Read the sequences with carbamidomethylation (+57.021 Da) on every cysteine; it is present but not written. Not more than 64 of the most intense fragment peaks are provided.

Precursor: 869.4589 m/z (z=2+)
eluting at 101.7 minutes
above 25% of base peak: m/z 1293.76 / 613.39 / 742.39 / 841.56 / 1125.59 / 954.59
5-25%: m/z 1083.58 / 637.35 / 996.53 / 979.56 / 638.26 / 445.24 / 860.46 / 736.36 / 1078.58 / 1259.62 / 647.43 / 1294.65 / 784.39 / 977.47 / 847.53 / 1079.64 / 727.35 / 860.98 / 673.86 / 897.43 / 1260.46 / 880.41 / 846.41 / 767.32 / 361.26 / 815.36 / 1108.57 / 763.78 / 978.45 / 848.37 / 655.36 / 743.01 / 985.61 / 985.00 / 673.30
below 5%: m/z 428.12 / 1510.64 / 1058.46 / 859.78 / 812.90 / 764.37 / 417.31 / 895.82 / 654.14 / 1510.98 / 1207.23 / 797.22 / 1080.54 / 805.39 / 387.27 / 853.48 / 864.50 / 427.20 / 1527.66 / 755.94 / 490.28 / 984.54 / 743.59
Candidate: INGCPIELVEPEVLR (confidence 99%)
Intensity explained: 70%; Cleavages seen: 10 of 14; Source protein: 40S ribosomal protein S16 (AB1Y20_002025, A0AB34J7Y0); Residues: 28-42; Neutral mass: 1736.903 Da
What each peak is:
* 387.27 = y3
* 613.39 = y5
* 742.39 = y6
* 841.56 = y7
* 954.59 = y8
* 1083.58 = y9
* 1293.76 = y11
* 647.43 = y11++
* 727.35 = y12++
* 755.94 = y13++
* 812.90 = y14++
* 445.24 = b4
* 655.36 = b6
* 784.39 = b7
* 897.43 = b8
* 996.53 = b9
* 1125.59 = b10
* 427.20 = b4-H2O
* 428.12 = b4-NH3
* 637.35 = b6-H2O
* 767.32 = b7-NH3
* 880.41 = b8-NH3
* 979.56 = b9-NH3
* 1108.57 = b10-NH3
* 417.31 = a4
* 860.46 = prec-H2O++
* 1294.65 = y11 isotope

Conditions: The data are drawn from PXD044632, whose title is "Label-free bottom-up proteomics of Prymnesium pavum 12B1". Source species: Prymnesium parvum. Enzyme: trypsin. How were the spectra acquired? On Orbitrap Fusion, using CID. Fragments were measured at unit resolution, so match them within 0.5 m/z.